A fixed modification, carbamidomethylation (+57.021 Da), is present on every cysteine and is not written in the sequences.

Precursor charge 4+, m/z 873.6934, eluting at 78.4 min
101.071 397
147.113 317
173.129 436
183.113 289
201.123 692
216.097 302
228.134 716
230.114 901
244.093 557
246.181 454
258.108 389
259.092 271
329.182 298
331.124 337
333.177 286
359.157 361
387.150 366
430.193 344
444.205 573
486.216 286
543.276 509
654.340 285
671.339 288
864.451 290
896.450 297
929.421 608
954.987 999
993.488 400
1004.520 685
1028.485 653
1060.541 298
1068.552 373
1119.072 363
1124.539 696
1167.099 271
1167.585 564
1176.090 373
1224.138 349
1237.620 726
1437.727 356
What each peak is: 147.11: y(1) +K | 246.18: y(2) +V | 864.45: y(7) | 993.49: y(8) +E | 1124.54: y(9) +M | 1237.62: y(10) +L | 1437.73: y(12) +TV | 954.99: y(16)++ | 1004.52: y(17)++ +V | 1068.55: y(18)++ +Q | 1119.07: y(19)++ +T | 1176.09: y(20)++ +N | 201.12: b(2) +LS | 444.21: b(4) +DQ | 543.28: b(5) +V | 671.34: b(6) +Q | 929.42: b(8) +EE | 1028.49: b(9) +V | 1167.10: y(20)-H2O++ | 1167.59: y(20)-NH3++ | 1224.14: y(21)-NH3++ | 183.11: b(2)-H2O | 173.13: a(2) | 216.10: NT internal | 228.13: QV internal | 230.11: TQ internal | 244.09: DQ internal | 258.11: QE internal | 259.09: EE internal | 329.18: LNT internal | 331.12: SDQ internal | 359.16: TQE internal | 387.15: QEE internal | 430.19: SDQV internal | 486.22: VQEE internal | 101.07: immonium Q
Ranked matches:
1. LSDQVQEEVLNTQVTQELTVLMEETMKEVK (confidence 99%)
Modifications: none; Molecular formula: C148H251N37O55S2; Monoisotopic mass: 3490.7423 Da; Precursor error: +0.6 ppm; Matched intensity: 94%; Bond coverage: 18 of 29; Protein match: Apolipoprotein E (NOP53, A0ABI7Y791); Location: 59-88; Protein's organism: Felis catus; Precursor neutral mass: 3490.744 Da; Termini: one end was not made by the enzyme; Order taken from the database: L1-S2, D3-Q4, T15-L18, T19-V20, E24-E28

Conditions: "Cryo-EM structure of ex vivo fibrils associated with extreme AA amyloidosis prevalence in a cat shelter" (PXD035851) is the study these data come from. The sample was prepared from Felis catus. Sample details: strain: domestic short hair; material: kidney; health: AA amyloidosis with renal failure; setting: animal shelter. Proteins were digested with trypsin. How were the spectra acquired? On Q Exactive, using HCD.